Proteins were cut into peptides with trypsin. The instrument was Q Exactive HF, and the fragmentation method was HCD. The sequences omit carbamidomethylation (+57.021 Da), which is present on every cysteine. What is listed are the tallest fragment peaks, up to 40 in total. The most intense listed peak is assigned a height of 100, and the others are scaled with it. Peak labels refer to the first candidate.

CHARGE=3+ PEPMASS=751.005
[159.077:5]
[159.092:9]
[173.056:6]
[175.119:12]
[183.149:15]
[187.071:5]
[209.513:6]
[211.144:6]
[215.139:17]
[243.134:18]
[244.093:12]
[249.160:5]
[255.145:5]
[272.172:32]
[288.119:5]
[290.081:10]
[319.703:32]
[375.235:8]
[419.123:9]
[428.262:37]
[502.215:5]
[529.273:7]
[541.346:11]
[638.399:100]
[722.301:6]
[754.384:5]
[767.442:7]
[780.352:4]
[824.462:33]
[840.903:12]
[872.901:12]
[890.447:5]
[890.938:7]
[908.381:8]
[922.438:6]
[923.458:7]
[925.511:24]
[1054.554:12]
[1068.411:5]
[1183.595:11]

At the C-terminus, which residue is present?
R (arginine).

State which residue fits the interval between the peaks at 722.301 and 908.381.
The peaks are 186.080 apart, matching tryptophan (W) with residue mass 186.079.

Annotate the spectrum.
y1 +R = 175.119; y2 +P = 272.172; y4 +GV = 428.262; y5 +I = 541.346; y6 +P = 638.399; y6²⁺ = 319.703; y7 +E = 767.442; y8 +G = 824.462; y9 +T = 925.511; y10 +E = 1054.554; y11 +E = 1183.595; b2 +IE = 243.134; b5 +SGD = 502.215; b7 +YG = 722.301; b8 +W = 908.381; b9 +C = 1068.411; y2-NH3 = 255.145; a2 = 215.139; TG internal = 159.077; GD internal = 173.056; PI-CO internal = 183.149; GE internal = 187.071; PI internal = 211.144; ETG internal = 288.119; CE internal = 290.081; CEE internal = 419.123; imm(W) = 159.092

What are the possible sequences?
IESGDYGWCEETGEPIGVPR
Probability: 99%

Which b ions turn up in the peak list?
b2, b5, b7, b8 and b9.